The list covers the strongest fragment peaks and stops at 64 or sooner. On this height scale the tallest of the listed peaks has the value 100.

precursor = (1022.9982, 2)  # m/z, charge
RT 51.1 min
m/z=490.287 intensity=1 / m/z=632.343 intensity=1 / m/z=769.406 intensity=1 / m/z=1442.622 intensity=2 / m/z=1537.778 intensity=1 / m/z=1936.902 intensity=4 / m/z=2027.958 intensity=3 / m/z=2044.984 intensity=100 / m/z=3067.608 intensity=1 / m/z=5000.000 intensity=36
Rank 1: SGLQVFHDNEEGEIIETK
How sure: 60%
Runners-up: another sequence or form [40%]
Peak annotations: {"490.29": "y4", "632.34": "b6", "769.41": "b7", "1442.62": "b13", "2044.98": "p"}

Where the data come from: The biological material was derived from Adineta vaga. The sample: material: whole animal soluble protein extract. Peptides were produced with trypsin as the protease. Which instrument? timsTOF Pro.